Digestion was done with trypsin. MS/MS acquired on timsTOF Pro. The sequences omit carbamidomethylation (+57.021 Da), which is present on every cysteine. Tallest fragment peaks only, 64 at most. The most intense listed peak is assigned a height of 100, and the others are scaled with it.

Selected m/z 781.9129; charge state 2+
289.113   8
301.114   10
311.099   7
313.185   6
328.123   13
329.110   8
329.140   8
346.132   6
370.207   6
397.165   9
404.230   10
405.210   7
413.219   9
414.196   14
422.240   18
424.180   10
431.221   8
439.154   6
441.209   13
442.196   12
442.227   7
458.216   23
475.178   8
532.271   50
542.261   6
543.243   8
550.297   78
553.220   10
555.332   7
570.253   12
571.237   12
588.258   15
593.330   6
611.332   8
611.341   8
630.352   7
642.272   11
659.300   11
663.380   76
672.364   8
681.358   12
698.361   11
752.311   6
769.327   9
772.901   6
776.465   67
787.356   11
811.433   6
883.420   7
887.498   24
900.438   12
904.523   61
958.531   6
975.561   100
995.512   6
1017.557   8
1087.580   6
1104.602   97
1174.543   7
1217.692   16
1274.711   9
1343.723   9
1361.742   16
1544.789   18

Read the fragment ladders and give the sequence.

A neutral mass of 1561.811 Da follows from the precursor at m/z 781.9129 with charge 2+.

The y series is read from the C-terminus and starts from water plus a proton (19.018):
y(n) 422.240: +403.222 = residues left unassigned
y(n) 550.297: +128.057 = Q
y(n) 663.380: +113.083 = L/I
y(n) 776.465: +113.085 = L/I
y(n) 904.523: +128.058 = Q
y(n) 975.561: +71.038 = A
y(n) 1104.602: +129.041 = E
y(n) 1217.692: +113.090 = L/I
y(n) 1274.711: +57.019 = G
y(n) 1361.742: +87.031 = S
Remaining mass between the last y ion and MH+: 201.08 = possibly N + S (order not shown)

The b series is read from the N-terminus and starts from a proton (1.007):
b(n) 289.113: +288.106 = possibly C(+57.02) + K, or C(+57.02) + Q (order not shown)
b(n) 346.132: +57.019 = G
b(n) 588.258: +242.126 = possibly E + L/I, or K + N (order not shown)
b(n) 659.300: +71.042 = A
b(n) 787.356: +128.056 = Q
b(n) 900.438: +113.082 = L/I

Result: [201.08]SGLEAQLLQ[403.222], incomplete where a mass is shown. Mass does not tell L from I, so L stands for either.

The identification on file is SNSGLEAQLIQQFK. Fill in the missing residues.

201.08: SN, 201.075 by calculation
403.222: QFK, 403.222 by calculation
Its calculated mass is 1561.810 Da, and the precursor gives 1561.811.

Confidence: 99%
Matched peaks: 289.113 -> b3+, 313.185 -> internal AQL, 328.123 -> b4-H2O+, 329.110 -> b4-NH3+, 346.132 -> b4+, 370.207 -> internal IQQ, 404.230 -> y3-H2O+, 405.210 -> y3-NH3+, 422.240 -> y3+, 441.209 -> b5-H2O+, 442.196 -> b5-NH3+, 442.227 -> internal LEAQ, 550.297 -> y4+, 570.253 -> b6-H2O+, 571.237 -> b6-NH3+, 588.258 -> b6+, 642.272 -> b7-NH3+, 659.300 -> b7+, 663.380 -> y5+, 672.364 -> y12-H2O++, 772.901 -> prec-H2O++, 776.465 -> y6+, 787.356 -> b8+, 883.420 -> b9-NH3+, 887.498 -> y7-NH3+, 900.438 -> b9+, 904.523 -> y7+, 958.531 -> y8-NH3+, 975.561 -> y8+, 995.512 -> b10-H2O+, 1087.580 -> y9-NH3+, 1104.602 -> y9+, 1217.692 -> y10+, 1274.711 -> y11+, 1343.723 -> y12-H2O+, 1361.742 -> y12+